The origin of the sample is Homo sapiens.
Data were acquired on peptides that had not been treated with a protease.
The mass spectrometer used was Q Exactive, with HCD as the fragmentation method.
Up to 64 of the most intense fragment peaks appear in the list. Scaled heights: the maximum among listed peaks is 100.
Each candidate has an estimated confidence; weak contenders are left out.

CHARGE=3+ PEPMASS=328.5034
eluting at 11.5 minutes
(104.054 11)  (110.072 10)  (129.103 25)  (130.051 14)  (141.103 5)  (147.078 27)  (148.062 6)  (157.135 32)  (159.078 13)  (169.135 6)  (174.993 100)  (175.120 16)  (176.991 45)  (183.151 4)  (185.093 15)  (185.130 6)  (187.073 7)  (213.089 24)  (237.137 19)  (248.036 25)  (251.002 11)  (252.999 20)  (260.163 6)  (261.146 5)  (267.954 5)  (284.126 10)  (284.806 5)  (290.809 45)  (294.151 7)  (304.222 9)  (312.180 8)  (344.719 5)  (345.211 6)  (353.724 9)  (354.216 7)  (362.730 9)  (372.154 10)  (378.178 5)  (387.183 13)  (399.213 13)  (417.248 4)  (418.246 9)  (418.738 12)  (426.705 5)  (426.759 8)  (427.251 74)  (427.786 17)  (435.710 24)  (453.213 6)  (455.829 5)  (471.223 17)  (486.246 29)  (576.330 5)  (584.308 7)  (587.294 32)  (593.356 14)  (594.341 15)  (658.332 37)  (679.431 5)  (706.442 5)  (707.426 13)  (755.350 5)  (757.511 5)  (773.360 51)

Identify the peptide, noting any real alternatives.
LPDATSSHR (confidence 0.99)

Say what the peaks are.
y_7 773.360, y_8+++ 290.809, y_6 658.332, y_5 587.294, y_4 486.246, y_8++ 435.710, y_1 175.120, y_7++ 387.183, y_3 399.213, imm(H) 110.072, int PDA 284.126, y_2 312.180, y_5++ 294.151, y_7-H2O++ 378.178, y_8-H2O++ 426.705, y_7-H2O 755.350, a_2 183.151